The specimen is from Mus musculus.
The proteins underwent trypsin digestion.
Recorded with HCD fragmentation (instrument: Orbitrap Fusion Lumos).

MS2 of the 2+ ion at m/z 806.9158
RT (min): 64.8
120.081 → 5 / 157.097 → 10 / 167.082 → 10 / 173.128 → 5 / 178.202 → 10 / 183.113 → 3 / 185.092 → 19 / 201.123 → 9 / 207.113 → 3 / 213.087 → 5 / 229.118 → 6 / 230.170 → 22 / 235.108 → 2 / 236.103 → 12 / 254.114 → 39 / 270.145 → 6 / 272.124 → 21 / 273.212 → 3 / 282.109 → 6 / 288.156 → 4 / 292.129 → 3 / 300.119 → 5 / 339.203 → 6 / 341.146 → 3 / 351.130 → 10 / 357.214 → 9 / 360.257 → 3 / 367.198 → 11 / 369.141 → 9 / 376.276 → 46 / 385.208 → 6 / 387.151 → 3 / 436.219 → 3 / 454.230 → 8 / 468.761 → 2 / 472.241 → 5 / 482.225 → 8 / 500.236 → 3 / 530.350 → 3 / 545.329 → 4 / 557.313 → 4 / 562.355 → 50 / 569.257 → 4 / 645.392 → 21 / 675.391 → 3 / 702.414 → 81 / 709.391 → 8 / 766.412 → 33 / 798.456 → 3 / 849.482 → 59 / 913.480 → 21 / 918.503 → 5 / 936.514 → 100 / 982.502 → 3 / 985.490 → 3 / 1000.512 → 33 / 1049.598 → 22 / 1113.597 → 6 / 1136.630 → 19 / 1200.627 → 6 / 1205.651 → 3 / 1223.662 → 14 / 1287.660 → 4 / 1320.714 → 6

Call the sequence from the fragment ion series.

The precursor sits at m/z 806.9158 with charge 2+, so the neutral mass is 1611.817 Da.

For the y series, read from the C-terminus and start from water plus a proton (19.018):
y1 376.276: +357.258 = K(+229.16)
y2 562.355: +186.079 = W
y3 709.391: +147.036 = M(+15.99)
y4 766.412: +57.021 = G
y5 913.480: +147.068 = F
y6 1000.512: +87.032 = S
y7 1113.597: +113.085 = L/I
y8 1200.627: +87.030 = S
y9 1287.660: +87.033 = S
From the last y ion up to MH+: 325.16 = a gap (residues unknown)

b series from the N-terminal end, starting value H+ (1.007):
b2 229.118: +228.111 = a gap that may be D + L/I, or E + V, or M + P (this step gives no order)
b 500.236: +271.118 = a gap that may be D + R (this step gives no order)

From b 229.118, y 1287.660 and the neutral mass: 97.05 = P

Result: <228.111>PSSLSFGM[+15.9949]WK[+229.1629], incomplete where a mass is shown. L is written for L/I.

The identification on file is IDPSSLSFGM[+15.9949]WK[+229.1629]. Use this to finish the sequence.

ID weighs 228.111, for the gap of 228.111.
Calculated mass 1611.817 Da; observed 1611.817 Da.

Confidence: very strong, 99%
Peak assignments: 376.28 y1 | 562.36 y2 | 709.39 y3 | 766.41 y4 | 913.48 y5 | 1000.51 y6 | 1113.60 y7 | 1200.63 y8 | 1287.66 y9 | 229.12 b2 | 500.24 b5 | 545.33 y2-NH3 | 645.39 y3-CH4SO | 702.41 y4-CH4SO | 849.48 y5-CH4SO | 936.51 y6-CH4SO | 982.50 y6-H2O | 1049.60 y7-CH4SO | 1136.63 y8-CH4SO | 1223.66 y9-CH4SO | 1320.71 y10-CH4SO | 482.23 b5-H2O | 201.12 a2 | 472.24 a5 | 254.11 int(PSS-H2O) | 270.15 int(SSL-H2O) | 272.12 int(PSS) | 282.11 int(DPS-H2O) | 288.16 int(SSL) | 292.13 int(SFG) | 300.12 int(DPS) | 385.21 int(PSSL) | 387.15 int(DPSS) | 120.08 imm(F) | 230.17 whole tag